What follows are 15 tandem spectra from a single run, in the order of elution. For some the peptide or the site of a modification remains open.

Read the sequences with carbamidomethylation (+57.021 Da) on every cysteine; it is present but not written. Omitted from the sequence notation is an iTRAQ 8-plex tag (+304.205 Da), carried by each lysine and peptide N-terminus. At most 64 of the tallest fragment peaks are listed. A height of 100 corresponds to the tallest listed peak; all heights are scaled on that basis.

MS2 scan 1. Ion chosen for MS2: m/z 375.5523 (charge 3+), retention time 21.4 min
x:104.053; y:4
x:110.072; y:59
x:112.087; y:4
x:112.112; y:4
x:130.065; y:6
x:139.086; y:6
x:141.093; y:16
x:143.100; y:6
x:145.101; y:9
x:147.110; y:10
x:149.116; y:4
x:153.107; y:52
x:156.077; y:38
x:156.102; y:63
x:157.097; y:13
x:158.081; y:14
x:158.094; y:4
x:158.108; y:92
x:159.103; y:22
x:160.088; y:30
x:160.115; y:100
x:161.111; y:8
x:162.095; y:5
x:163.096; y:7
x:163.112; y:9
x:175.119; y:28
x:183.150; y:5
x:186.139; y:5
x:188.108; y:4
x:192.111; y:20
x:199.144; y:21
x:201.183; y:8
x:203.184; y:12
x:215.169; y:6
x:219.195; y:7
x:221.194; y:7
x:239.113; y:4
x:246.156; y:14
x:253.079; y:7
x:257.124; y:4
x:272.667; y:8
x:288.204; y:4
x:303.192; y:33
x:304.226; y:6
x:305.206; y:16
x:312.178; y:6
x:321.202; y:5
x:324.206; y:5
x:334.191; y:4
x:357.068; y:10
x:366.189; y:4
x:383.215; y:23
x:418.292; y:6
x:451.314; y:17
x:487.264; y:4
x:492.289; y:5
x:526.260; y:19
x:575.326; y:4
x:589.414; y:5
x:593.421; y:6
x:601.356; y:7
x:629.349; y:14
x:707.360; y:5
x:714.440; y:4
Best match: unknown

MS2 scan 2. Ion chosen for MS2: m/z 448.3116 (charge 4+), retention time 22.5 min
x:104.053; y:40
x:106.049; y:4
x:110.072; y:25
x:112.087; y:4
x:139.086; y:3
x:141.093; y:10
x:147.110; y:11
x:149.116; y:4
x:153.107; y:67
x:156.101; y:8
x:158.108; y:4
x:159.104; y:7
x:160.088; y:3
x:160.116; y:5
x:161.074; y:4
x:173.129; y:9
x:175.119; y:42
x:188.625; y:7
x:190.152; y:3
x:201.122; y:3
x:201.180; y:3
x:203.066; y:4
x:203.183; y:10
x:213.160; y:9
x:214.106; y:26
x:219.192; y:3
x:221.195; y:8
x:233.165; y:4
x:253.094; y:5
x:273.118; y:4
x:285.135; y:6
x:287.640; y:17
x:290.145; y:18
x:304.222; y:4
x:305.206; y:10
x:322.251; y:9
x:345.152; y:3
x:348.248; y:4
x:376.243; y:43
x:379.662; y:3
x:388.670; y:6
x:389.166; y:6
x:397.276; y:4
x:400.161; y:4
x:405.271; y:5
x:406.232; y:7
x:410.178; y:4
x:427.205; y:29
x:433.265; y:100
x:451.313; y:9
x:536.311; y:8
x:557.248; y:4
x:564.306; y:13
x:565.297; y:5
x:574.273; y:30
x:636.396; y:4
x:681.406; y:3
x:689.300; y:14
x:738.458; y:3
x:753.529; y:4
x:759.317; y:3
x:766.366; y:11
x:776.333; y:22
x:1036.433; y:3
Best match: none found

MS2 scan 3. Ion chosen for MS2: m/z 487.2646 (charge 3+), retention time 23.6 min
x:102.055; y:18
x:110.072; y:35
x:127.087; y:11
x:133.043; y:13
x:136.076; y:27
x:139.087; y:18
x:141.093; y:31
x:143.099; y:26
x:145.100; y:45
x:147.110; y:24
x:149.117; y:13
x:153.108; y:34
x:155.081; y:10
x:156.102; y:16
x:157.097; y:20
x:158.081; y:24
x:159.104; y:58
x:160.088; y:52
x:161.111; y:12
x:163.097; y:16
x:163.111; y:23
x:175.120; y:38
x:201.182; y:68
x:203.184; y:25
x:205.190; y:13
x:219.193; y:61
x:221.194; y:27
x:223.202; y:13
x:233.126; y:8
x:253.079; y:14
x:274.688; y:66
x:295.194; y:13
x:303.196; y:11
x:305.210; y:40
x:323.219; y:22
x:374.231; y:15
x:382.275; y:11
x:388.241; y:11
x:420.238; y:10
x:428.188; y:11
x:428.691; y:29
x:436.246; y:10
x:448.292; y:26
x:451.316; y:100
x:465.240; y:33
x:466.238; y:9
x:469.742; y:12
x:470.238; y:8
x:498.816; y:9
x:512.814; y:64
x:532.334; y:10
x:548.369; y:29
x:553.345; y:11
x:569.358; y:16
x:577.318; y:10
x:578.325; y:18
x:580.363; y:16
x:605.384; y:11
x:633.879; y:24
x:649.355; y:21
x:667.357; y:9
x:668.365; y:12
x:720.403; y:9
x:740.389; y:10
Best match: CIAACEK (confidence 90%)
Explained peaks: 451.316 is y1; 580.363 is y2; 740.389 is y3; 465.240 is b1; 578.325 is b2; 649.355 is b3; 720.403 is b4; 102.055 is imm. E; 133.043 is imm. C(cam); 305.210 is intact tag

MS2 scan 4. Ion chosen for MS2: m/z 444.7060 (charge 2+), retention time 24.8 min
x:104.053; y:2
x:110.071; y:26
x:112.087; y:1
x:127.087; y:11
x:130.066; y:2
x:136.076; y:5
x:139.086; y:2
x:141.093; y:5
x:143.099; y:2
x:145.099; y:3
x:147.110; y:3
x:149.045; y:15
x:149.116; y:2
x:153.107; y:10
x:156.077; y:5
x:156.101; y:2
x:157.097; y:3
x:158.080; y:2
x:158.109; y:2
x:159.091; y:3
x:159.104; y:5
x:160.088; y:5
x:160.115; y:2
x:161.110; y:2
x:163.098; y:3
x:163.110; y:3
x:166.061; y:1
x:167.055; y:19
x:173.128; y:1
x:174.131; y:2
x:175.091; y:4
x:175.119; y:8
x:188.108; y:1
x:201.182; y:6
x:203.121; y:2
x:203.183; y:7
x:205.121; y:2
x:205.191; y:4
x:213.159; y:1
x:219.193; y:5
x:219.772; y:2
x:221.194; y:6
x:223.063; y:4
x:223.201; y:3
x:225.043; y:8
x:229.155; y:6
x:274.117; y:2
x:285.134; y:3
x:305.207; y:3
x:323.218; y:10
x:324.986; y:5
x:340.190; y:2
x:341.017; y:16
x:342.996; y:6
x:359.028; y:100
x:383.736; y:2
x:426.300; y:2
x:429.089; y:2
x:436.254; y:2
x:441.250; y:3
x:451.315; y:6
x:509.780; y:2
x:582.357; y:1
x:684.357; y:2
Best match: unknown

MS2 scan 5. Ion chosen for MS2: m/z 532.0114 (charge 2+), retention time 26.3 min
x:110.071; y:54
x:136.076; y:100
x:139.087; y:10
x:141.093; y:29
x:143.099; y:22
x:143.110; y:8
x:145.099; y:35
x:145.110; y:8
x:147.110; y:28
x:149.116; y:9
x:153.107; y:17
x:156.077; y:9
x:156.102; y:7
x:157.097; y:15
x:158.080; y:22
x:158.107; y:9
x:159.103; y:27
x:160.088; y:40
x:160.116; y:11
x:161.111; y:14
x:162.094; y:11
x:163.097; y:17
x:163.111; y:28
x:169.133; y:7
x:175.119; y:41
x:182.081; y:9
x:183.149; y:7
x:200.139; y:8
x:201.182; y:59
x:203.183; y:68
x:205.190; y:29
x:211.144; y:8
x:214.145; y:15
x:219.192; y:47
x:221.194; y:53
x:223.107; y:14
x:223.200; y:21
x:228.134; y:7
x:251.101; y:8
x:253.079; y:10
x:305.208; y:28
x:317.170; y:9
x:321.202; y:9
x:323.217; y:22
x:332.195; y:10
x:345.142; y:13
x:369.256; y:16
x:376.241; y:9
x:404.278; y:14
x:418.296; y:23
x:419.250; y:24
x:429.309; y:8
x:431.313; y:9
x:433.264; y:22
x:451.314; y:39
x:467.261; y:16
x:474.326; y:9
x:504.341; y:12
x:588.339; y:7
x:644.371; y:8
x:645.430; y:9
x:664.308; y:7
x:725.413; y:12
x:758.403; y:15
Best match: not identified

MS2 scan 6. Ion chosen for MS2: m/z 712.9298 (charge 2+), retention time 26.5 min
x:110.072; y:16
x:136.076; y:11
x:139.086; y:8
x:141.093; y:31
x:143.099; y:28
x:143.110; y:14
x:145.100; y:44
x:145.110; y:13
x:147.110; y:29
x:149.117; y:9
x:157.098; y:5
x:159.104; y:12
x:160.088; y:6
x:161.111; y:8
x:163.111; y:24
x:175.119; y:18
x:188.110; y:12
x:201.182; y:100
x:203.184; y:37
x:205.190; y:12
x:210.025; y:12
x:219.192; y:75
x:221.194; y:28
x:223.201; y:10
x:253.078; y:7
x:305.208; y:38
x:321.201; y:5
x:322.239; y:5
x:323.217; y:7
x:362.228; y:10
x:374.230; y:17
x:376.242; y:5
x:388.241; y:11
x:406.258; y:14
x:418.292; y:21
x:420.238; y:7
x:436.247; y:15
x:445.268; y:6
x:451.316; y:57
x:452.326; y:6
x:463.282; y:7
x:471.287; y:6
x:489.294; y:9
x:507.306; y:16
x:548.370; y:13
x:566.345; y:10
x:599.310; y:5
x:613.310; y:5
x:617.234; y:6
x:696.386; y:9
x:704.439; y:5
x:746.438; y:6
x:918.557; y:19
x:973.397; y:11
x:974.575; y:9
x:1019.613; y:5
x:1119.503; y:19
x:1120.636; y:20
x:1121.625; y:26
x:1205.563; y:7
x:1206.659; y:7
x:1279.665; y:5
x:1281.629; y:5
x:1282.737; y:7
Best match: TTPAALDK (confidence 70%)
Explained peaks: 451.316 is y1; 566.345 is y2; 918.557 is y6; 1019.613 is y7; 406.258 is b1; 507.306 is b2; 746.438 is b5; 489.294 is b2-H2O

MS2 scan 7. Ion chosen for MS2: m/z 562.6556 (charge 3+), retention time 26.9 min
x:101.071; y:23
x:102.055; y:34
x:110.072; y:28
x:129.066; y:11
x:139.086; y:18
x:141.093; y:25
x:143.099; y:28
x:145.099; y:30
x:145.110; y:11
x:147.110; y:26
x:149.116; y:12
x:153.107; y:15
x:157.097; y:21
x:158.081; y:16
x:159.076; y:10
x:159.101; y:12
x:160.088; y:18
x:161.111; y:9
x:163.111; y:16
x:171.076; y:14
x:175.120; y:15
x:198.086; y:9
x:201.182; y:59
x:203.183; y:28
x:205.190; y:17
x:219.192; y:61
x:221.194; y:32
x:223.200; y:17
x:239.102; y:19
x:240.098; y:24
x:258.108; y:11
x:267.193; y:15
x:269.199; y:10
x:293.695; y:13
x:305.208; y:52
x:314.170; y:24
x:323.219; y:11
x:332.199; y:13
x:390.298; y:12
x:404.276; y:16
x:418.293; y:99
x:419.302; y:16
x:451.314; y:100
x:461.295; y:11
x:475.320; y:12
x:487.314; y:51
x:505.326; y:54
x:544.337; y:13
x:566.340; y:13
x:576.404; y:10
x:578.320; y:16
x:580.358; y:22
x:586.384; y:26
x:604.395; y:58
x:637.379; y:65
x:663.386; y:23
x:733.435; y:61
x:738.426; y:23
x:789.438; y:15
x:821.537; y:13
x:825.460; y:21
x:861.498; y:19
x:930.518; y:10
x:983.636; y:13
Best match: ISVEQSTGEK (confidence 99%)
Explained peaks: 451.314 is y1; 580.358 is y2; 637.379 is y3; 738.426 is y4; 825.460 is y5; 418.293 is b1; 505.326 is b2; 604.395 is b3; 733.435 is b4; 861.498 is b5; 487.314 is b2-H2O; 586.384 is b3-H2O; 930.518 is b6-H2O; 390.298 is a1; 576.404 is a3; 101.071 is imm. Q; 102.055 is imm. E

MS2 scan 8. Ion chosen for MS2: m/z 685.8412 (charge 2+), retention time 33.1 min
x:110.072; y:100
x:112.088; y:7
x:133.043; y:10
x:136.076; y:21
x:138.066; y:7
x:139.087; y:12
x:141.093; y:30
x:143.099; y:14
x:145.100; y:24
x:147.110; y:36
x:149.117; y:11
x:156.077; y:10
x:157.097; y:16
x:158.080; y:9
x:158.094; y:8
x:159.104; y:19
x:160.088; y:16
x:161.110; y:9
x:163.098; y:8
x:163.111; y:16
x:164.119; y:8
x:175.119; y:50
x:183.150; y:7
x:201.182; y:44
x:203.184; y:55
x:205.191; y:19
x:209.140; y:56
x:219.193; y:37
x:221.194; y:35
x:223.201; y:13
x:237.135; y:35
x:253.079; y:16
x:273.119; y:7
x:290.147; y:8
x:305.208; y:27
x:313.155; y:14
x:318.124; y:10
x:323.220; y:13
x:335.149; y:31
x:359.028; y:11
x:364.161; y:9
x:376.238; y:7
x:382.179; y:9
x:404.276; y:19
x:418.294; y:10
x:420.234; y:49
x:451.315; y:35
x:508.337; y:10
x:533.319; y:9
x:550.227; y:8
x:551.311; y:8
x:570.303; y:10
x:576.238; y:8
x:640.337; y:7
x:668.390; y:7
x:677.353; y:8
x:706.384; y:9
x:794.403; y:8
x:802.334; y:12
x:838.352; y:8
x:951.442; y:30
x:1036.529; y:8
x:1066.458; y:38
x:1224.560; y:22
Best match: DLTCLECR (confidence 75%)
Explained peaks: 175.119 is y1; 335.149 is y2; 838.352 is y6; 951.442 is y7; 420.234 is b1; 533.319 is b2; 794.403 is b4; 1036.529 is b6; 158.094 is y1-NH3; 318.124 is y2-NH3; 112.088 is imm. R-NH3; 133.043 is imm. C(cam)

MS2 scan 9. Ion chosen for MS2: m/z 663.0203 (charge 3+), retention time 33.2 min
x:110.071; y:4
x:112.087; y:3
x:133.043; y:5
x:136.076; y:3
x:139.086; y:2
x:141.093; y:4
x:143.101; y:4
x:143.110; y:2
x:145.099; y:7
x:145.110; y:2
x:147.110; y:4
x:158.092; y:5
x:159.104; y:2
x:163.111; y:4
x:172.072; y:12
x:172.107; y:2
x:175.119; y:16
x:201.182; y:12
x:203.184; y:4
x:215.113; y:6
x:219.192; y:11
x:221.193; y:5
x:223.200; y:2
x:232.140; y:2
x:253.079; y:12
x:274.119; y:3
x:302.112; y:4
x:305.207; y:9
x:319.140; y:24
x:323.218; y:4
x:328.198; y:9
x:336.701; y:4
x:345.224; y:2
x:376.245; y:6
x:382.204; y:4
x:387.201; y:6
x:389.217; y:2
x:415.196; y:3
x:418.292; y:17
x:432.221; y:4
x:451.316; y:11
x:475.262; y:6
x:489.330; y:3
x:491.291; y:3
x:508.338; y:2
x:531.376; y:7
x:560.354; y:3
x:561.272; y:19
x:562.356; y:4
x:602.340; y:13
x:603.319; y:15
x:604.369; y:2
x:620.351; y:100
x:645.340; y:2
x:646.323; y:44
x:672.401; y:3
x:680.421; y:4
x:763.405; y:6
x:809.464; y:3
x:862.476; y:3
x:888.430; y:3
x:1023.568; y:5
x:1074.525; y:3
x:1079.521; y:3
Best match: ALNCVCGVETQK (confidence 90%)
Explained peaks: 451.316 is y1; 680.421 is y3; 809.464 is y4; 376.245 is b1; 489.330 is b2; 763.405 is b4; 862.476 is b5; 1079.521 is b7; 133.043 is imm. C(cam)

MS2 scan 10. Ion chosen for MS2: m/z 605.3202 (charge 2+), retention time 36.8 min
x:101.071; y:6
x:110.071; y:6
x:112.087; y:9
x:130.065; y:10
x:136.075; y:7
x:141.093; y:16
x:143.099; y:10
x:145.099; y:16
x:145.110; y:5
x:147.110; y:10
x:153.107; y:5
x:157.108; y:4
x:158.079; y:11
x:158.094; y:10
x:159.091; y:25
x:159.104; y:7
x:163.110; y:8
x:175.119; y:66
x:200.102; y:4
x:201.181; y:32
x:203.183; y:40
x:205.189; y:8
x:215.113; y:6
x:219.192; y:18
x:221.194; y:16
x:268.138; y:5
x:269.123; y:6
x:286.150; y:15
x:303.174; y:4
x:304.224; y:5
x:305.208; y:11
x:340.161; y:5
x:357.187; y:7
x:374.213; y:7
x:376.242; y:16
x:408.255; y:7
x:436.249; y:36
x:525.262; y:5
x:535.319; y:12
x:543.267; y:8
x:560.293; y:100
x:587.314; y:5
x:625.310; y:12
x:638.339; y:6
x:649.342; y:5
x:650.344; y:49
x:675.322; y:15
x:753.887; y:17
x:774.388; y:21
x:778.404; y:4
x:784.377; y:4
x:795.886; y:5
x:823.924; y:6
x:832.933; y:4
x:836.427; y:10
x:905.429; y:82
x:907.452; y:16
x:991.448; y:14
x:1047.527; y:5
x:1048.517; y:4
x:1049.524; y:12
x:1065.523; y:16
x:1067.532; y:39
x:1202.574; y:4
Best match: MVDWAQR (confidence 95%)
Explained peaks: 175.119 is y1; 303.174 is y2; 374.213 is y3; 560.293 is y4; 675.322 is y5; 774.388 is y6; 436.249 is b1; 535.319 is b2; 650.344 is b3; 836.427 is b4; 907.452 is b5; 157.108 is y1-H2O; 158.094 is y1-NH3; 286.150 is y2-NH3; 357.187 is y3-NH3; 543.267 is y4-NH3; 408.255 is a1; 200.102 is int AQ; 101.071 is imm. Q; 112.087 is imm. R-NH3; 159.091 is imm. W

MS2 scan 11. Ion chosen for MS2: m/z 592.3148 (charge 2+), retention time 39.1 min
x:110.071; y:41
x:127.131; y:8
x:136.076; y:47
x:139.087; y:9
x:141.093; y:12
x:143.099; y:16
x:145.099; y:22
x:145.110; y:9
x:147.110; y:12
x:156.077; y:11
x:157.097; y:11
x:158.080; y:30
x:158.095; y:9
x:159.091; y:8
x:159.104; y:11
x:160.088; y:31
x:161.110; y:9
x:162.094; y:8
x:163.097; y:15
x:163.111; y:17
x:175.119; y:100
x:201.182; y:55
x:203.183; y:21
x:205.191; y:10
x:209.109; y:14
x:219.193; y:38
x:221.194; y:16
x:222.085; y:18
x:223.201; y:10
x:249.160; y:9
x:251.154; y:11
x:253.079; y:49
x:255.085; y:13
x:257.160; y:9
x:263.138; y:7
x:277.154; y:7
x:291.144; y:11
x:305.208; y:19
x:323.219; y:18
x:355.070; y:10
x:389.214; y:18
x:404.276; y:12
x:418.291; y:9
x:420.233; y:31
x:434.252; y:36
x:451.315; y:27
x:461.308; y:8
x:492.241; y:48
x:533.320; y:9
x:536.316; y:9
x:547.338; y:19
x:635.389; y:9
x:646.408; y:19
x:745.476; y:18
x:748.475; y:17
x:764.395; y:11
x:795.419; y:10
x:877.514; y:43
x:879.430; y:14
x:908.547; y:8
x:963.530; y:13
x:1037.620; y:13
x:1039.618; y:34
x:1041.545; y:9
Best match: DIFDVDR (confidence 40%)
Explained peaks: 175.119 is y1; 389.214 is y3; 764.395 is y6; 533.320 is b2; 795.419 is b4; 158.095 is y1-NH3

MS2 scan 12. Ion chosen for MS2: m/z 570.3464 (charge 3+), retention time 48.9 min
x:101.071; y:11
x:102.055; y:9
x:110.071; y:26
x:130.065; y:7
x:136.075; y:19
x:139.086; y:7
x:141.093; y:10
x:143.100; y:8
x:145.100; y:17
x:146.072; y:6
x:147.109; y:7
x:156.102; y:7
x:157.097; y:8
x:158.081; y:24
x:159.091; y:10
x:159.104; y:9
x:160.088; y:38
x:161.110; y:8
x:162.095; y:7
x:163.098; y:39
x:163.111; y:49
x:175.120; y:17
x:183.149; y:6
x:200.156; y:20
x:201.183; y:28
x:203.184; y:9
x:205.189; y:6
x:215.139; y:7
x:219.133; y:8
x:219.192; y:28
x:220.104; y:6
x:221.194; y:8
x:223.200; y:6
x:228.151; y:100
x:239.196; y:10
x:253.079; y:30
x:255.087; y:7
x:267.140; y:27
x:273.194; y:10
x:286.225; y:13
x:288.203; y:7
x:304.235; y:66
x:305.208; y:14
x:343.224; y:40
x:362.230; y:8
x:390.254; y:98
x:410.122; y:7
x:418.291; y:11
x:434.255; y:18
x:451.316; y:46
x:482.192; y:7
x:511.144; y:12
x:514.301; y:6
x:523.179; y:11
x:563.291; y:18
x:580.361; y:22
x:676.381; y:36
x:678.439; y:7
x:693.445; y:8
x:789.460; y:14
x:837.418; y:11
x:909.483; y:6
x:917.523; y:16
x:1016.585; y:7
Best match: EELIQVIEK (confidence 98%)
Explained peaks: 451.316 is y1; 580.361 is y2; 693.445 is y3; 434.255 is b1; 563.291 is b2; 676.381 is b3; 789.460 is b4; 917.523 is b5; 1016.585 is b6; 101.071 is imm. Q; 102.055 is imm. E

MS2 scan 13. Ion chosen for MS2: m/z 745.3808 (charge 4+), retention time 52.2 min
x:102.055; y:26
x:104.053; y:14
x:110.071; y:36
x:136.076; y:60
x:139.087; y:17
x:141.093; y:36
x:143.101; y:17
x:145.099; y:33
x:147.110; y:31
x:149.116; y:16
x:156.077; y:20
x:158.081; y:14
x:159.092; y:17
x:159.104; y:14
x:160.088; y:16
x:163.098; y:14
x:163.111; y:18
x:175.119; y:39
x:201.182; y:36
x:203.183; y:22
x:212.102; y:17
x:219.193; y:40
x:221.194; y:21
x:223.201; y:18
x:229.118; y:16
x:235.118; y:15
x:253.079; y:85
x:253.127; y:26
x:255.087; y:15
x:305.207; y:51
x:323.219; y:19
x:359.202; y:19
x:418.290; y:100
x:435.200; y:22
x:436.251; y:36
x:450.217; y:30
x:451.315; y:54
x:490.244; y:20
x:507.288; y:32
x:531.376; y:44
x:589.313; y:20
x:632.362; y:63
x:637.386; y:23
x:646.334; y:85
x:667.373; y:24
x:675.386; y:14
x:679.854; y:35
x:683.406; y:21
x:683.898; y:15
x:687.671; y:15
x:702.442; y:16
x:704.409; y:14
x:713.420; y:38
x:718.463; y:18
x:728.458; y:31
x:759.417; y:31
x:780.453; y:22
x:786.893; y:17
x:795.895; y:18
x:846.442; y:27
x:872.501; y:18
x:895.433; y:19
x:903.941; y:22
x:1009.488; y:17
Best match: unassigned

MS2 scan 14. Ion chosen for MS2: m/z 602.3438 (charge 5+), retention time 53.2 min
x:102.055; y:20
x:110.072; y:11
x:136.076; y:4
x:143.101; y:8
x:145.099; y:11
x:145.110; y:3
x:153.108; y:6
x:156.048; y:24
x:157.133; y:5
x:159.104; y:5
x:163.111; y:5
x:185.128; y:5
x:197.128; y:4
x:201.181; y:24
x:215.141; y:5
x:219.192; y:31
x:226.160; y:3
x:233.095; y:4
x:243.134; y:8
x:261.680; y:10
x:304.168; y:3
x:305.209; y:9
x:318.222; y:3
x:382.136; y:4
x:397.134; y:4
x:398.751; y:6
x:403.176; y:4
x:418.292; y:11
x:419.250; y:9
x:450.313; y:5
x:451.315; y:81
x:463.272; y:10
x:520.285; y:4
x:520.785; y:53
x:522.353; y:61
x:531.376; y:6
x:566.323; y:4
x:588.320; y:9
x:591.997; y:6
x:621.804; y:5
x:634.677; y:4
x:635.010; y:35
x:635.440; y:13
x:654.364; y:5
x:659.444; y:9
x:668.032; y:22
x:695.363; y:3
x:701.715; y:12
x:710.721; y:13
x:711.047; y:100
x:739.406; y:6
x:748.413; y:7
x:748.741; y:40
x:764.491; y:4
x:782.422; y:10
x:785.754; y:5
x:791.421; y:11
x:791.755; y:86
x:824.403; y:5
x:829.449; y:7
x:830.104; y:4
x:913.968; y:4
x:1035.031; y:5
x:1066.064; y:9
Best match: NFEEFRDKVEVELELAK (confidence 95%)
Explained peaks: 451.315 is y1; 226.160 is y1^2+; 522.353 is y2; 261.680 is y2^2+; 635.440 is y3; 318.222 is y3^2+; 419.250 is b1; 566.323 is b2; 695.363 is b3; 824.403 is b4; 621.804 is b7^2+; 591.997 is b9^3+; 635.010 is b10^3+; 668.032 is b11^3+; 1066.064 is b12^2+; 711.047 is b12^3+; 748.741 is b13^3+; 791.755 is b14^3+; 829.449 is b15^3+; 157.133 is int LA-CO; 185.128 is int LA; 243.134 is int EL; 102.055 is imm. E

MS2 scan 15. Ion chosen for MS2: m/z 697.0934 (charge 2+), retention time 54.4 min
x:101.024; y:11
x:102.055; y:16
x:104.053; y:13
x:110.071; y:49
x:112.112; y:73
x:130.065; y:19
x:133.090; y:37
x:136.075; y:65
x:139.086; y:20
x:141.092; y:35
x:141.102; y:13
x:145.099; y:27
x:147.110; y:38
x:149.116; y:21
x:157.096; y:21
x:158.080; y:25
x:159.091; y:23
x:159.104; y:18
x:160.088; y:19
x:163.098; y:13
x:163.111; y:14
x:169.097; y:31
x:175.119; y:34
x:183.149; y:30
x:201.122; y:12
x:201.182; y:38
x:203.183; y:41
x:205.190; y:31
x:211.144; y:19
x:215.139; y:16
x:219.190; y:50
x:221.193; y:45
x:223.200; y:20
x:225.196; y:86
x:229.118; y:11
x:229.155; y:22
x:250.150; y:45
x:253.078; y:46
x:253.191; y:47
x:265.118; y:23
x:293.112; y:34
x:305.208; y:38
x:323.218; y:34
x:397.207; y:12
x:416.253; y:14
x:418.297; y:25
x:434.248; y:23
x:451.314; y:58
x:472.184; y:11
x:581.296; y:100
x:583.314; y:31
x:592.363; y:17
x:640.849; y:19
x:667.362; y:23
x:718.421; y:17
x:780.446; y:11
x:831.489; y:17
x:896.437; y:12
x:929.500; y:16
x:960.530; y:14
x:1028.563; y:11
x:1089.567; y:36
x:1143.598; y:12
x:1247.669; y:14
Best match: unidentified

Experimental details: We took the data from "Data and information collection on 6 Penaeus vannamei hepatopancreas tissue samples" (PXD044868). The sample under study is from Penaeus vannamei. Sample details: material: hepatopancreas; treatment: white spot syndrome virus infection; time: 12 h post infection. The protein sample was treated with trypsin for digestion. The instrument in this experiment was Q Exactive HF.